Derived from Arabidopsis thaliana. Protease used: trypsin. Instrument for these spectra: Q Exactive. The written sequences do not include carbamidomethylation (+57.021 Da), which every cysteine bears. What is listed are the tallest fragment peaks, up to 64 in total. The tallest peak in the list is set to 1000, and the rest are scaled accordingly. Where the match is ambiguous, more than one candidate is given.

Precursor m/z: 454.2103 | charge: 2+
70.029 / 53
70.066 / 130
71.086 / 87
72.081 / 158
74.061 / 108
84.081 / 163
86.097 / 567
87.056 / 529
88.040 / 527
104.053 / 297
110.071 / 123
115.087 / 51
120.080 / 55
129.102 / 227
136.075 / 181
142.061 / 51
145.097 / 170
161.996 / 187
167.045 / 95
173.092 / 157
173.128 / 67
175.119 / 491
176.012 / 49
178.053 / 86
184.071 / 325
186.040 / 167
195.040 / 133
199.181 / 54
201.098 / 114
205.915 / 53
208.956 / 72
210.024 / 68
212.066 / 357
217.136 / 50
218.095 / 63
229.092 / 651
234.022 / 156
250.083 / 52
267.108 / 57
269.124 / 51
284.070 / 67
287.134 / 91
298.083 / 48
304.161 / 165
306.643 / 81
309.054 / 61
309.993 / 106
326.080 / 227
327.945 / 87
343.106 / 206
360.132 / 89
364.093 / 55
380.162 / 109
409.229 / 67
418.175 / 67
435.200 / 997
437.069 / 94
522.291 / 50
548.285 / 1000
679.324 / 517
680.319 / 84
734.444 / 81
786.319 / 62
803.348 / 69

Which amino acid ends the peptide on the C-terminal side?
R = arginine.

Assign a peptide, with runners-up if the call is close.
NNMLMER (confident)

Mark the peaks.
548.285: y4, 435.200: y3, 229.092: b2, 86.097: imm L/I, 87.056: a1, 679.324: y5, 175.119: y1, 212.066: b2-17, 104.053: imm M, 343.106: b3-17, 304.161: y2, 201.098: a2, 287.134: y2-17, 360.132: b3, 418.175: y3-17

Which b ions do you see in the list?
b2 and b3.